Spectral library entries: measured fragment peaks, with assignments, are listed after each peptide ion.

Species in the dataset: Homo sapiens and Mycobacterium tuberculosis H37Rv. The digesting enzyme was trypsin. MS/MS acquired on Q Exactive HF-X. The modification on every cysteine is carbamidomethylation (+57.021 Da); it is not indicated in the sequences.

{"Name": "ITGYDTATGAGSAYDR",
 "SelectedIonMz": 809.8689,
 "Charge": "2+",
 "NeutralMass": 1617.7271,
 "mz_array": [113.759,116.928,129.434,130.086,136.076,142.122,157.230,158.834,162.789,162.897,175.119,187.144,187.410,193.097,215.139,254.150,266.872,311.127,326.567,334.823,336.120,390.927,407.228,417.182,437.166,453.212,509.244,520.205,524.245,543.324,584.260,668.297,739.334,756.027,796.358,801.892,897.408,968.438,1021.359,1069.492,1081.618,1113.024,1184.511,1185.516,1404.600],
 "intensity_array": [10,8,9,10,38,16,9,9,8,9,39,30,9,12,39,38,10,12,9,8,12,9,22,10,34,18,10,11,11,17,12,47,14,9,77,10,100,46,14,58,10,18,51,51,32],
 "label": ["","","","","imm. Y","","","","","","y1","a2","","","b2","b3-H2O","","","","","int(GYD)","","","","int(TGYD)","y3","","","y4","","","y6","y7","","y8","","y9","y10","","y11","","","y12","y12 isotope","y14"]}
Confidence: 0.99

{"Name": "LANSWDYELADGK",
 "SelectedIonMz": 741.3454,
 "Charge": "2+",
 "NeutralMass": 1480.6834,
 "mz_array": [100.767,101.071,110.071,120.081,122.395,129.066,129.102,130.065,133.060,136.076,147.113,157.134,159.092,171.113,175.119,185.129,186.087,201.123,202.083,204.134,214.117,220.027,228.041,230.114,241.154,244.165,289.895,299.062,299.171,300.155,303.422,319.161,380.161,381.163,390.198,398.171,440.283,503.281,601.840,627.319,632.322,795.393,826.392,892.390,910.418,1018.583,1096.491,1297.564,1375.053],
 "intensity_array": [18,19,18,60,13,17,38,23,15,100,29,61,28,35,39,49,17,25,17,35,18,14,14,73,25,24,14,22,18,20,17,49,21,33,45,21,16,26,16,17,27,33,22,17,70,37,33,21,16],
 "label": ["","","","","","","y1-H2O","","","imm. Y","y1","a2","imm. W","","","b2","int(AN)","","int(NS)","y2","","","","","","","","","b3","int(LAD)","","y3","","","y4","","","y5","","","y6","y7","","y8-H2O","y8","","y9","y11",""]}
Confidence: 0.90

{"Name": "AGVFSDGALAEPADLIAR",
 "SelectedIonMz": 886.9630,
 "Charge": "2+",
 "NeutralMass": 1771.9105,
 "mz_array": [101.071,102.055,120.081,127.189,129.102,129.426,130.812,136.076,137.537,147.113,148.574,175.119,197.128,204.135,207.113,219.113,228.134,231.112,244.165,246.156,260.197,298.157,435.779,472.324,472.965,532.561,582.488,643.017,687.315,755.441,846.003,884.484,955.520,1068.605,1139.639,1140.652,1196.658,1311.696,1398.722],
 "intensity_array": [10,9,88,10,41,11,9,45,9,14,10,18,14,10,9,10,45,15,22,10,13,10,10,32,10,12,11,10,11,100,11,58,72,54,13,14,33,53,38],
 "label": ["a2","imm. E","imm. F","","","","","","","","","y1","","","","","b3","","","y2","","","","y4","","","","","b8-H2O","y7","","y8","y9","y10","y11","y11 isotope","y12","y13","y14"]}
Confidence: 0.99

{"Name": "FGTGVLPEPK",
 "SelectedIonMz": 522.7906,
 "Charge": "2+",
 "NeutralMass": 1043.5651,
 "mz_array": [100.764,101.071,102.055,105.066,110.072,117.313,120.081,124.623,129.102,130.087,133.061,136.076,143.118,147.113,149.046,149.404,155.082,157.491,158.093,159.076,159.091,169.133,171.639,173.084,173.092,173.129,175.072,175.119,177.102,181.060,183.112,183.149,185.165,187.144,197.128,199.108,199.181,201.087,201.123,205.097,213.160,215.139,216.098,217.136,225.775,227.103,229.118,244.166,251.103,252.944,254.149,266.631,279.098,289.131,291.043,296.197,299.062,300.060,301.059,306.160,308.160,314.171,317.193,326.172,370.195,383.194,397.208,415.219,429.515,440.250,470.262,501.316,515.230,532.255,583.345,602.363,603.346,631.323,682.410,702.415,732.371,739.435,766.425,791.688,827.444,845.455,850.029,879.492,897.504],
 "intensity_array": [2,2,13,3,15,2,37,2,14,6,9,16,3,5,2,2,13,3,2,5,4,3,3,4,40,5,2,19,3,2,4,3,3,6,9,3,3,58,6,11,3,12,4,4,3,7,4,27,10,3,3,6,3,3,3,6,3,4,6,28,3,9,3,4,3,3,17,5,3,7,13,4,11,100,9,8,7,32,3,4,72,9,3,3,5,49,3,3,5],
 "label": ["","","imm. E","","","","imm. F","","y1-H2O","y1-NH3","","","","y1","","","","","","","","","","","","","","","a2","","","","","","","","","","","b2","","","","","","","","y2","","","","","","","","","","","","","","","","","","","","","","y9-H2O++","y4","","","","y5","","","","y6","","","y7","","","","","","y9-H2O","y9"]}
Confidence: 0.99